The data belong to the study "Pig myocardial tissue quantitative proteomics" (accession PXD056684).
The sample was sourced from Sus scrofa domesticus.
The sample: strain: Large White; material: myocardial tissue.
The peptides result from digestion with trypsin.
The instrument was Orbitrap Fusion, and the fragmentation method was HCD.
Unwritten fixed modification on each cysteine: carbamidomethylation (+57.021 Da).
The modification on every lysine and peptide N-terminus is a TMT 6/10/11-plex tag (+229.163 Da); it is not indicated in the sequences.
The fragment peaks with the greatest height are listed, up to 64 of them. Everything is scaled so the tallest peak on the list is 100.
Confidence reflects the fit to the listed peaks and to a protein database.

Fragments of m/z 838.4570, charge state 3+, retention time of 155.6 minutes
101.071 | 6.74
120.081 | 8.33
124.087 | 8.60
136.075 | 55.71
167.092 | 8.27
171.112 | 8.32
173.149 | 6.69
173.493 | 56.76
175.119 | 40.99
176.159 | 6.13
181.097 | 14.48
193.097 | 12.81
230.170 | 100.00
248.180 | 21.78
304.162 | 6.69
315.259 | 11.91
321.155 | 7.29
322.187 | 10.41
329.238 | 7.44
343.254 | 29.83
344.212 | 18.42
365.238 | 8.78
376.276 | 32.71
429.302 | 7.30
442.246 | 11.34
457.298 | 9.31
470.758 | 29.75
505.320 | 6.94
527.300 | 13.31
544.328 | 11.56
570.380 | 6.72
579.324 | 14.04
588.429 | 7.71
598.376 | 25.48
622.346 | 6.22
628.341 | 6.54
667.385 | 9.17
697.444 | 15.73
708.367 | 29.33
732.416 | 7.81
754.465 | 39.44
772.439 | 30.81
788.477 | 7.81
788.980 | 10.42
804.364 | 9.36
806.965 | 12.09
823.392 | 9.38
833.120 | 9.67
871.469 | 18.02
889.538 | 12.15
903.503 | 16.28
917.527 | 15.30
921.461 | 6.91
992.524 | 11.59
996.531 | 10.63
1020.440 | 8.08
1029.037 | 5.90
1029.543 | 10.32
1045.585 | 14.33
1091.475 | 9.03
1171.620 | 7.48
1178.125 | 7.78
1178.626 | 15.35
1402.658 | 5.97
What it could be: {"NLSLDYGVLKEDEGIAYR": "firm, 99%"}
Monoisotopic mass: 2512.3579 Da; Mass error: -3.5 ppm; Share of listed intensity explained: 42%; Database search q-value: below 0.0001; From protein: Peroxiredoxin-2 (PRDX2, P52552); Protein positions: 71-88; Organism: Sus scrofa
Explained peaks: imm(Y) 136.075, y1+ 175.119, cleaved tag 230.170, y2-NH3+ 321.155, b1+ 344.212, a2+ 429.302, b2+ 457.298, b3-NH3+ 527.300, b3+ 544.328, y5+ 579.324, y6+ 708.367, b5+ 772.439, y7+ 823.392, y13++ 871.469, b12++ 903.503, b7+ 992.524, b14++ 996.531, y16++ 1029.037, y16++ iso1 1029.543
Apparently also in the isolation window: IPSAVGYQPTLATDM(ox)GTMQER, charge 3, m/z 837.75; its peaks: y2+ 304.162, b4+ 598.376, b5+ 697.444, b6+ 754.465, b7+ 917.527, b8+ 1045.585